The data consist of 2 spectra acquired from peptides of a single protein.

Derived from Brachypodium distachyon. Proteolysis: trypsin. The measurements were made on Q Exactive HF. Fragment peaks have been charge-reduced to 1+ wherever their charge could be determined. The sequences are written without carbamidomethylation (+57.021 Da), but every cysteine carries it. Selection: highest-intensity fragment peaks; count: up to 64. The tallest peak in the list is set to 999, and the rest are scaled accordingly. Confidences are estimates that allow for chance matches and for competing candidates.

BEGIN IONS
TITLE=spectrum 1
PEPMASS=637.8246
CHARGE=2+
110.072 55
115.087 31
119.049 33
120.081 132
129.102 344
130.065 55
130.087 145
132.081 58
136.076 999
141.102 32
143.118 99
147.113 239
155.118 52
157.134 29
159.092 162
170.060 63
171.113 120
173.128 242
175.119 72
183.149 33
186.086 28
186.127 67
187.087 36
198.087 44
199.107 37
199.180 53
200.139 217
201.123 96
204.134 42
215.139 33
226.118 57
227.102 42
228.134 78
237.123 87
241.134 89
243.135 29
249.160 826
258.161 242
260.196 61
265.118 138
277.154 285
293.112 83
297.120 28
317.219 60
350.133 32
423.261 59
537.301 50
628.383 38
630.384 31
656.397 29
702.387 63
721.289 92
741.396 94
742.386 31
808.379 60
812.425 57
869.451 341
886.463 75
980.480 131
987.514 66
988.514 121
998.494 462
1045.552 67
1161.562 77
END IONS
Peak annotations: imm(F) at 120.081, y1-H2O at 129.102, y1-NH3 at 130.087, imm(Y) at 136.076, y1 at 147.113, internal GAG at 186.086, a2 at 249.160, y2 at 260.196, internal YE-CO at 265.118, b2 at 277.154, internal YE at 293.112, internal YEG at 350.133, y3 at 423.261, y4 at 537.301, y6 at 741.396, y7 at 812.425, y8 at 869.451, y9-H2O at 980.480, y9 at 998.494, y10 at 1161.562
Call: IYEGAGFNYIK
Confidence in the match: almost certain
Next best: none

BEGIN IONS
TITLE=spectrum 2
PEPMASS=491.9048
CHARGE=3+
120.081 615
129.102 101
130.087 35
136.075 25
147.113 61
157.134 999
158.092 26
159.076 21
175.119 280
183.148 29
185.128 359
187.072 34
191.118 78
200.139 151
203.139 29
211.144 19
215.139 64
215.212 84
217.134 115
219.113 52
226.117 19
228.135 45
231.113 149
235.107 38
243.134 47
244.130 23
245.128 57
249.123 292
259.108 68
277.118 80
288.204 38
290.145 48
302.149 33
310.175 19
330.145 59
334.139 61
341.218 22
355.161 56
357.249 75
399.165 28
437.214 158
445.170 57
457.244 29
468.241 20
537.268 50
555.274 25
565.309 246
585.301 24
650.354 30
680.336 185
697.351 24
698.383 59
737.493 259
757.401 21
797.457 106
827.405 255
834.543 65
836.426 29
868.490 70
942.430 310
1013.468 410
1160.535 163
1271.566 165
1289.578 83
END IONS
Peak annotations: imm(F) at 120.081, a2 at 157.134, y1-NH3 at 158.092, internal AD-CO at 159.076, y1 at 175.119, b2 at 185.128, internal AD at 187.072, internal LE-CO at 215.139, y3^2 at 219.113, internal LE at 243.134, internal DK at 244.130, internal EF-CO at 249.123, internal EF-H2O at 259.108, internal EF at 277.118, y2 at 290.145, internal FAD at 334.139, y3 at 437.214, y4 at 565.309, y5 at 680.336, y6 at 827.405, y7 at 942.430, y8 at 1013.468, y9 at 1160.535, y10-H2O at 1271.566, y10 at 1289.578
Call: ALEFADFDKFDR
Confidence in the match: almost certain
Next best: none

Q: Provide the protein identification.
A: phosphoglycerate mutase (2,3-diphosphoglycerate-independent) (LOC100835392, I1HST7).

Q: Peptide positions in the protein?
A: IYEGAGFNYIK (110-120), ALEFADFDKFDR (296-307).

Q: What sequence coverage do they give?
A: 23/559 residues (4%).